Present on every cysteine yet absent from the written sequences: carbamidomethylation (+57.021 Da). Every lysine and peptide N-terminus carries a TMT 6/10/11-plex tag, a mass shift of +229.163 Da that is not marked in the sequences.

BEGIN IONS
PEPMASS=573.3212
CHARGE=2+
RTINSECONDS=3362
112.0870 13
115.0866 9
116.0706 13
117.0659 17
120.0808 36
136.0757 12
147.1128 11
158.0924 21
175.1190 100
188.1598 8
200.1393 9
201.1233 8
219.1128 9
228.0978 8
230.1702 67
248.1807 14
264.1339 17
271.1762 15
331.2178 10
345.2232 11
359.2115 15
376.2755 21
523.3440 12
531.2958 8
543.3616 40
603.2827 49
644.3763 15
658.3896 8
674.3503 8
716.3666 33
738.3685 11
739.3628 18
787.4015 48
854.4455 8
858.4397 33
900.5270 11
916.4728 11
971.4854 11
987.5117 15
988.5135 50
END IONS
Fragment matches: {"175.1190": "y1 +R", "543.3616": "y5", "658.3896": "y6 +D", "359.2115": "b1 +E", "603.2827": "b3 +ED", "716.3666": "b4 +L", "787.4015": "b5 +A", "858.4397": "b6 +A", "158.0924": "y1-NH3", "271.1762": "y2-NH3", "331.2178": "a1", "112.0870": "R-NH3 immonium", "230.1702": "whole tag"}
Likeliest peptide: EEDLAALR
Certainty: 0.99
PTMs: only the fixed ones | Chemical formula: C46[13C]4H85N12[15N]O17 | Theoretical neutral mass: 1144.6291 Da | Mass error: -1.1 ppm | Bond coverage: 7 of 7 | From protein: Dynamin-like GTPase OPA1, mitochondrial (OPA1, O60313) | Protein positions: 353-360 | Order not fixed by the main ion series: none

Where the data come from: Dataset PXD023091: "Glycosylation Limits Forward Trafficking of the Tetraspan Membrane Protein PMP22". Sample source (organism): Homo sapiens. The sample: strain: HEK293; material: cell lysate; treatment: anti-myc co-immunoprecipitation (PMP22 bait); extract: anti-myc immunoprecipitate; method: TMT 6-plex, MudPIT LC-MS/MS. Enzyme: trypsin. Fragmentation = HCD.